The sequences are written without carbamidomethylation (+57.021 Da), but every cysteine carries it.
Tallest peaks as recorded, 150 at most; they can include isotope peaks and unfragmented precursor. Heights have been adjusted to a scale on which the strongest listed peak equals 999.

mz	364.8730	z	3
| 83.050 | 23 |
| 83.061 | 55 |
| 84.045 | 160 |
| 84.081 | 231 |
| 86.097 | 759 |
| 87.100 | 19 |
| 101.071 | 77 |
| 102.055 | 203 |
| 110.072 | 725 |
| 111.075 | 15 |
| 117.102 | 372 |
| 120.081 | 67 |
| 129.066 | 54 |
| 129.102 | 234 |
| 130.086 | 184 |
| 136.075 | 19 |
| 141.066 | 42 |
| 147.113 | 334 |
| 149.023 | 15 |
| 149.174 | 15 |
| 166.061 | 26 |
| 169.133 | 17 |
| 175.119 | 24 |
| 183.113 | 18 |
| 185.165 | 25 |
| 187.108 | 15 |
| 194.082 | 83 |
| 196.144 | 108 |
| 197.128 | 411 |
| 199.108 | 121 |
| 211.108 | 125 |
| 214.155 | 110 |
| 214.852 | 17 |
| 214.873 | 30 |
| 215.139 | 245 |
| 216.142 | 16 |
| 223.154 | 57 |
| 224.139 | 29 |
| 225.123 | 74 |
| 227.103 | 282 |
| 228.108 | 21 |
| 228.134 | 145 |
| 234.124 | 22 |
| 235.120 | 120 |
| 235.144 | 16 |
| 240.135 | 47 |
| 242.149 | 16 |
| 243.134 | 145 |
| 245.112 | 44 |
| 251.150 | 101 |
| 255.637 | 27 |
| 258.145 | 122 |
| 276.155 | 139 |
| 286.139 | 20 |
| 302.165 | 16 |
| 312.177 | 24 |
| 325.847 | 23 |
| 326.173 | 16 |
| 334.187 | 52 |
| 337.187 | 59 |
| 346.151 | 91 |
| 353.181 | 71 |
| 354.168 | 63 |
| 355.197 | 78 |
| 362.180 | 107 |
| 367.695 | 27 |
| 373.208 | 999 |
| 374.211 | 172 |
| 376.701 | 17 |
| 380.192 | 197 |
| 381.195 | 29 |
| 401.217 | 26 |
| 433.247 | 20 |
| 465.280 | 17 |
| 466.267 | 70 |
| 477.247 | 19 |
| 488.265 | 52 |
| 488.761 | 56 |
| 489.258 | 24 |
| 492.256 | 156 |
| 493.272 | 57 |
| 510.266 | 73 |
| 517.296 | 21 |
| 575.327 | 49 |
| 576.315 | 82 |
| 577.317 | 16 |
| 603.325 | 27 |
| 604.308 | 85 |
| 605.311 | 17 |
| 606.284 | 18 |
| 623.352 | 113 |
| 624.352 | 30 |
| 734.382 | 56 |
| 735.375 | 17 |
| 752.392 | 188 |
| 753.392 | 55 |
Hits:
* VQLELHPEK (0.99)
PTMs: none
Error: -0.3 ppm
Intensity explained: 75%
Cleavages seen: 7 of 8
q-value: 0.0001
Stretches of unproven order: V1-Q2
Ion assignments:
147.113 y1
276.155 y2
373.208 y3
187.108 y3++
510.266 y4
255.637 y4++
623.352 y5
312.177 y5++
752.392 y6
376.701 y6++
433.247 y7++
228.134 b2
129.102 y1-H2O
130.086 y1-NH3
258.145 y2-H2O
355.197 y3-H2O
492.256 y4-H2O
734.382 y6-H2O
367.695 y6-H2O++
488.265 y8-H2O++
488.761 y8-NH3++
211.108 b2-NH3
199.108 PE-CO internal
214.155 QL-CO internal
215.139 LE-CO internal
223.154 LH-CO internal
225.123 LE-H2O internal
227.103 PE internal
235.120 HP internal
242.149 QL internal
243.134 LE internal
251.150 LH internal
362.180 ELH-H2O internal
380.192 ELH internal
477.247 ELHP internal
84.045 Imm-E-H2O
84.081 Imm-K-NH3
86.097 Imm-L/I
101.071 Imm-Q
102.055 Imm-E
110.072 Imm-H
87.100 Imm-L/I M+1
111.075 Imm-H M+1
216.142 LE-CO internal M+1
228.108 PE internal M+1
374.211 y3 M+1
381.195 ELH internal M+1
489.258 y8-NH3++ M+1
624.352 y5 M+1
753.392 y6 M+1

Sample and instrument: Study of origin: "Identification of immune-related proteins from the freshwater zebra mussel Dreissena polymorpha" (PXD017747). Sample organism: Dreissena polymorpha. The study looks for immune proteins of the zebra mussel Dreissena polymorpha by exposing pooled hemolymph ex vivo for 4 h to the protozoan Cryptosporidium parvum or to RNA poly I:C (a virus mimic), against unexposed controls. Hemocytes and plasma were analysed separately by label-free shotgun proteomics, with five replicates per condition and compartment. Protease: trypsin. The measurements were made on Q Exactive HF.